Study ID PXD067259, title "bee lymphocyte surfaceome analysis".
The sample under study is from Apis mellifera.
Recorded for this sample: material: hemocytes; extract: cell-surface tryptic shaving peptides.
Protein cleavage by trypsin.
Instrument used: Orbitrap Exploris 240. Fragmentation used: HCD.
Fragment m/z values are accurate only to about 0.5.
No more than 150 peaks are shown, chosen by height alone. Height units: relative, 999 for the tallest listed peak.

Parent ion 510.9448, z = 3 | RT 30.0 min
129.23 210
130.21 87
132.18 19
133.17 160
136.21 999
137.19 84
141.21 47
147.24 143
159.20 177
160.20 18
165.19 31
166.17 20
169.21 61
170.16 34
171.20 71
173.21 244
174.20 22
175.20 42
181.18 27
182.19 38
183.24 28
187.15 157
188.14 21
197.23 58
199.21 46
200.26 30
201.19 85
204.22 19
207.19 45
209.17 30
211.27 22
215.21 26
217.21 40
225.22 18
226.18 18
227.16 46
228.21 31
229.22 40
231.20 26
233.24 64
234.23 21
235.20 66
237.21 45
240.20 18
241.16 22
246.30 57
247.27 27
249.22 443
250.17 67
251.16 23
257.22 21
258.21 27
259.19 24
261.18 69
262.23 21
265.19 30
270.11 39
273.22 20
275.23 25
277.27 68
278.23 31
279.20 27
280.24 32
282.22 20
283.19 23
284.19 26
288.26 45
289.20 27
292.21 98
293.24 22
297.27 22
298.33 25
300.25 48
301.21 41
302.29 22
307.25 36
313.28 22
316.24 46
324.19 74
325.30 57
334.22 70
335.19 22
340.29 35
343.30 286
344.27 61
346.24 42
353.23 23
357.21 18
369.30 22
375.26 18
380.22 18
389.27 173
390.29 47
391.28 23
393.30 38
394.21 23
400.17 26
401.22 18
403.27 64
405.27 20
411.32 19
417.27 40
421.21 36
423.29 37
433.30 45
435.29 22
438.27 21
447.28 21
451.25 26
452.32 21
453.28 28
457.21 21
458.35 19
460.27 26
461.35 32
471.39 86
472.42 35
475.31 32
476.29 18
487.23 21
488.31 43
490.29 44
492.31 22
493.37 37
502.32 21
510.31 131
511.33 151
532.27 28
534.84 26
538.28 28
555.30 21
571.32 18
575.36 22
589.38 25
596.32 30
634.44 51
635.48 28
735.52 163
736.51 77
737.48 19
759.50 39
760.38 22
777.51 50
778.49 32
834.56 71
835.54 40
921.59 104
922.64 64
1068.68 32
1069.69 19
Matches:
1. YLGEFSVTYKPVK, probability 99%
Modified residues: none | Chemical formula: C74H111N15O20 | Calculated mass: 1529.8130 Da | Precursor error: -0.3 ppm | Share of listed intensity explained: 36% | Cleavages seen: 11 of 12 | Protein: 40S ribosomal protein S15 (551644, A0A7M7TFW1) | Location: 117-129 | Termini: one end was not made by the enzyme
Ion assignments:
147.24	y1
246.30	y2
343.30	y3
471.39	y4
634.44	y5
735.52	y6
834.56	y7
921.59	y8
1068.68	y9
277.27	b2
334.22	b3
129.23	y1-H2O
249.22	a2
136.21	imm. Y
472.42	y4 isotope
635.48	y5 isotope
736.51	y6 isotope
835.54	y7 isotope
922.64	y8 isotope
1069.69	y9 isotope